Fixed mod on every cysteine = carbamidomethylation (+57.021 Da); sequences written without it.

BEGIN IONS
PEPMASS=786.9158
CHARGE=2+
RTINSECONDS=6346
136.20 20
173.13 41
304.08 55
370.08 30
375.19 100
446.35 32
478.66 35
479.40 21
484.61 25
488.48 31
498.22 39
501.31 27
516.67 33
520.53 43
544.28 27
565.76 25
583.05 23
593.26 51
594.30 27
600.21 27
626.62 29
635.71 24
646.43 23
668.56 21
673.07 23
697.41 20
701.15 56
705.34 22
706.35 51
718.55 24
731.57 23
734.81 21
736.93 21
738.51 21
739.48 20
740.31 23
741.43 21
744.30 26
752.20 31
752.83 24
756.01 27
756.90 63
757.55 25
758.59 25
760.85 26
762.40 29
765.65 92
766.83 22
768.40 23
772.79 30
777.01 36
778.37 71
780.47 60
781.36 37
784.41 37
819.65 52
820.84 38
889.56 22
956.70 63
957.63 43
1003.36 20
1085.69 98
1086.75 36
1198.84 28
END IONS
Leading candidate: (carb)-EMAIEHLLFGTIR [90%]
Modified residues: carbamylation on the N-terminus
Molecular formula: C70H113N19O20S
Calculated mass: 1571.8130 Da
Bond coverage: 9 of 12
Measured neutral mass: 1571.817 Da
Explained peaks: 446.35 -> y4+ | 593.26 -> y5+ | 706.35 -> y6+ | 819.65 -> y7+ | 956.70 -> y8+ | 1085.69 -> y9+ | 1198.84 -> y10+ | 635.71 -> y11++ | 701.15 -> y12++ | 173.13 -> b1+ | 304.08 -> b2+ | 375.19 -> b3+ | 488.48 -> b4+ | 626.62 -> y11-H2O++ | 600.21 -> y10++ or b5-NH3+ | 778.37 -> p-H2O++ | 957.63 -> y8+ M+1 | 1086.75 -> y9+ M+1

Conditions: The sample was sourced from Methylorubrum extorquens PA1. Cleaved with trypsin. Acquisition details: instrument Orbitrap Fusion, fragmentation HCD. Fragment masses are of low resolution, good to about 0.5 m/z.